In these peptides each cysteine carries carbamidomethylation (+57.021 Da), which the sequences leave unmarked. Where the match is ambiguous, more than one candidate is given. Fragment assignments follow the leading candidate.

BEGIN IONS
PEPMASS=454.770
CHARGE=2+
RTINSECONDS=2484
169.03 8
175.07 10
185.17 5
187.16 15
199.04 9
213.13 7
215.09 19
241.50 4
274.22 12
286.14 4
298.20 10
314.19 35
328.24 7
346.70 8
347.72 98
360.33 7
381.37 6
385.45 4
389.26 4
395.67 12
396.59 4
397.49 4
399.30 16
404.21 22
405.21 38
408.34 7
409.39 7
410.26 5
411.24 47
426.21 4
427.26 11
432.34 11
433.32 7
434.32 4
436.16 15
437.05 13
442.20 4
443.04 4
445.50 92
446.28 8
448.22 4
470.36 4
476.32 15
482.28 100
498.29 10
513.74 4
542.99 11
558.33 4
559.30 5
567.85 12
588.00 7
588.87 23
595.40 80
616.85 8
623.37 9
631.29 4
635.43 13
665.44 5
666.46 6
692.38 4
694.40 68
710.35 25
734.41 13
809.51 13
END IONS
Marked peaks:
175.07 → y1
187.16 → a2
215.09 → b2
274.22 → y2
286.14 → a3
298.20 → y5(2+)
314.19 → b3
347.72 → y6(2+)
399.30 → a4
405.21 → y7(2+)
411.24 → y3
427.26 → b4
445.50 → prec-H2O(2+)
482.28 → y4
498.29 → b5
595.40 → y5
635.43 → b6
694.40 → y6
734.41 → b7
809.51 → y7
Candidate: VDVLAHVR [99%]
Mods: none | Elemental formula: C40H69N13O11 | Bonds covered: 7 of 7 | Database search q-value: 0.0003 | Organism: Bacillus subtilis | Observed mass: 907.525 Da

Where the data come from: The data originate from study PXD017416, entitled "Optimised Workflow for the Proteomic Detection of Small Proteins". Organism of origin: Bacillus subtilis subsp. subtilis str. 168. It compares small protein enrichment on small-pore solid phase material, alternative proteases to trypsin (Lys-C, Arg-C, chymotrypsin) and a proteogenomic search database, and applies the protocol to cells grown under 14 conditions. Conditions of this sample: strain: 168 trp+; material: cells; extract: trypsin digest; method: LTQ Orbitrap Elite, CID. Proteolysis: trypsin. The data were collected using CID fragmentation. Fragment masses are of low resolution, good to about 0.5 m/z.